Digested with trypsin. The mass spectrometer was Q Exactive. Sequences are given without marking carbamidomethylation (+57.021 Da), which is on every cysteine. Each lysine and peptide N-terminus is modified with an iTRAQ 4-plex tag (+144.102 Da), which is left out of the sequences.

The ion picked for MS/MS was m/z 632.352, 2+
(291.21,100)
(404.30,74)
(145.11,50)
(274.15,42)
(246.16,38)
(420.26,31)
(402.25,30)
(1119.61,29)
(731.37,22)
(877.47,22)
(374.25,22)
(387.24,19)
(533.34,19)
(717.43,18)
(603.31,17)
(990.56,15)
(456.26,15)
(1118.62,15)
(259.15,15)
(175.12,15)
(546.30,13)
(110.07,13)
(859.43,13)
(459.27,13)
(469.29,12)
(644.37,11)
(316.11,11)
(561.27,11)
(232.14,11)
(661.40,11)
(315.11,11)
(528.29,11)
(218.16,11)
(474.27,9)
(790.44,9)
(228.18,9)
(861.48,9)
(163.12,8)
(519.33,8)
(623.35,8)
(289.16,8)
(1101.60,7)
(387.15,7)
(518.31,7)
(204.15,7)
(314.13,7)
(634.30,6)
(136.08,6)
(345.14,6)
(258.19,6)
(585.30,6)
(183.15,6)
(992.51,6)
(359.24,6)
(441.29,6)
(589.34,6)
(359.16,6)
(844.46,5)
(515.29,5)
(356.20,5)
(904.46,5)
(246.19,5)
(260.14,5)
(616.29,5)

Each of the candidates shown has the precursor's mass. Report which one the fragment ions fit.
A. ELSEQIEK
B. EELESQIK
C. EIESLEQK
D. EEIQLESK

Result: A, ELSEQIEK.

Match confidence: firm, 99%
Identified fragments:
| m/z | ion |
|---|---|
| 291.21 | y1 |
| 420.26 | y2 |
| 533.34 | y3 |
| 661.40 | y4 |
| 790.44 | y5 |
| 877.47 | y6 |
| 990.56 | y7 |
| 274.15 | b1 |
| 387.24 | b2 |
| 474.27 | b3 |
| 603.31 | b4 |
| 731.37 | b5 |
| 844.46 | b6 |
| 402.25 | y2-H2O |
| 644.37 | y4-NH3 |
| 456.26 | b3-H2O |
| 585.30 | b4-H2O |
| 246.16 | a1 |
| 359.24 | a2 |
| 623.35 | precursor-H2O²⁺ |
| 345.14 | int SEQ |
| 145.11 | cleaved tag |